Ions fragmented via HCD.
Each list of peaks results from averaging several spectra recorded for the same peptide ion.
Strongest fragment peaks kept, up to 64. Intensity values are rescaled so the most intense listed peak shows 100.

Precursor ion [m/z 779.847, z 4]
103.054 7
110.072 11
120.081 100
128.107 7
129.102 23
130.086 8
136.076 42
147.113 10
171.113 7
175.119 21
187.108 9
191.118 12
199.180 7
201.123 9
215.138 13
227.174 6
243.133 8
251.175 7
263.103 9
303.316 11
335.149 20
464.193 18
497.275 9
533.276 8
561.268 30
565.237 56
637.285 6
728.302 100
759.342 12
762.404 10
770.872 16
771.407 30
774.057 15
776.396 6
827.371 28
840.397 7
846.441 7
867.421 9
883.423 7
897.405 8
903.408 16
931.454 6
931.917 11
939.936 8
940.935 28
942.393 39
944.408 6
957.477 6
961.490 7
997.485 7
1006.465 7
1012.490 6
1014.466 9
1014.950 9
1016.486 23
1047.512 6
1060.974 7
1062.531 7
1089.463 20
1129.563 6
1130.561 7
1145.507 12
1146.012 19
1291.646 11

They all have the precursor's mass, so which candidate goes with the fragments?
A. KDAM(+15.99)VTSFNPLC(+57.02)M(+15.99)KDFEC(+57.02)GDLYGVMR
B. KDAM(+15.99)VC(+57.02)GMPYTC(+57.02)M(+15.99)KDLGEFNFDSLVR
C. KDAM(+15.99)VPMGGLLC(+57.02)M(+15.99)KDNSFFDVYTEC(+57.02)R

C, peptide KDAM(+15.99)VPMGGLLC(+57.02)M(+15.99)KDNSFFDVYTEC(+57.02)R. How many b and y ions match? 2 for A, 3 for B and 17 for C.

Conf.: 95%
Identified fragments: {"F immonium": 120.08, "Y immonium": 136.08, "int(GL)": 171.11, "y1": 175.12, "int(LL-CO)": 199.18, "int(LL)": 227.17, "int(FD)": 263.10, "y2": 335.15, "y3": 464.19, "b5-CH4SO": 497.28, "a5": 533.28, "b5": 561.27, "y4": 565.24, "y5": 728.30, "y6": 827.37, "b15 2+": 840.40, "b16 2+": 897.41, "b9": 903.41, "b17-H2O 2+": 931.92, "b17 2+": 940.94, "y7": 942.39, "b18 2+": 1014.47, "b10": 1016.49, "y8": 1089.46, "b11": 1129.56, "b11 isotope": 1130.56, "b20 2+": 1145.51, "b20 2+ isotope": 1146.01}